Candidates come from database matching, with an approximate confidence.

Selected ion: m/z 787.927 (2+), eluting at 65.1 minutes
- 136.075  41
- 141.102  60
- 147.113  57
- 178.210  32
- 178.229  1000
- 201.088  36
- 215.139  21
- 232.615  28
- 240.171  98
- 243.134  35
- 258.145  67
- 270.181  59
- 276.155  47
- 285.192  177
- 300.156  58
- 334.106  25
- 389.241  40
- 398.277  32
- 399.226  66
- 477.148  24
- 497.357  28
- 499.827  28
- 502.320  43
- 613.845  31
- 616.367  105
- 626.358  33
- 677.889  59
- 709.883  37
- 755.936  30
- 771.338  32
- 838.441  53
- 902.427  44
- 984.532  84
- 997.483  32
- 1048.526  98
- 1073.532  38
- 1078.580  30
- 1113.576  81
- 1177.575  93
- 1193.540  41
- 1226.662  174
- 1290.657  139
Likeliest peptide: (+57.02)-VKLEGEM(+15.99)VNLLEK
Posterior probability: 0.85
Calculated mass: 1573.8385 Da
Matched intensity: 42%
Cleavages seen: 9 of 12
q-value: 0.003
Fragment annotation:
* 147.11 = y1
* 258.15 = y2-18
* 276.16 = y2
* 285.19 = b2
* 300.16 = LEG internal
* 334.11 = GEM(+15.99) internal
* 389.24 = y3
* 398.28 = b3
* 502.32 = y4
* 616.37 = y5
* 709.88 = y12^2
* 984.53 = y9-64
* 1048.53 = y9
* 1073.53 = b9
* 1113.58 = y10-64
* 1177.58 = y10
* 1226.66 = y11-64
* 1290.66 = y11

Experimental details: Origin (species): Arabidopsis thaliana. The proteins had been digested by trypsin. Peptide fragmentation: HCD.